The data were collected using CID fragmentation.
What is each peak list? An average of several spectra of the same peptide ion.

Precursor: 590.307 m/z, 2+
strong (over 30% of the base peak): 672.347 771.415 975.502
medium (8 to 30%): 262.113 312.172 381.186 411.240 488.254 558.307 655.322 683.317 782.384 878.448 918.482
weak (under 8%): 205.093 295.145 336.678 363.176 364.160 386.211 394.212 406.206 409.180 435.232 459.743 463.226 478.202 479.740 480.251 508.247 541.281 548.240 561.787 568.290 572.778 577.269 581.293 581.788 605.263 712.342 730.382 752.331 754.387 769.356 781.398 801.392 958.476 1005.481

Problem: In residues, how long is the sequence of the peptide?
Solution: Peptide length = 10 residues.

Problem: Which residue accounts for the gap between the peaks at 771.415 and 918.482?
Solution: That is a gap of 147.067, so it matches phenylalanine (F) (residue mass 147.068).

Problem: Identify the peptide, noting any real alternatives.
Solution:
1. GFGFVNFVHR (confident)

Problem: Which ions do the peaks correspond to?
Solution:
ion	m/z
y5	672.347
y6	771.415
y8	975.502
y4	558.307
y7	918.482
a4	381.186
y3	411.240
y8++	488.254
y2	312.172
b3	262.113
y5-NH3	655.322
a5	480.251
y6-NH3	754.387
b4	409.180
y8-NH3	958.476
y9++	561.787
y7++	459.743
b2	205.093
p-NH3++	581.788
y6++	386.211
b5	508.247
y2-NH3	295.145
b6-NH3	605.263
b7	769.356
y8-NH3++	479.740
y4-NH3	541.281
b9	1005.481
b7-NH3	752.331
y5++	336.678
y3-NH3	394.212
p-H2O++	581.293

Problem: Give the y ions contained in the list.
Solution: y2, y3, y4, y5, y6, y7, y8 and y9.

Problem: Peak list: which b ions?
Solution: b2, b3, b4, b5, b7 and b9.

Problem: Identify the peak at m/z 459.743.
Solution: m/z 459.743 corresponds to y7++, i.e. the last 7 residues (FVNFVHR), charge 2+.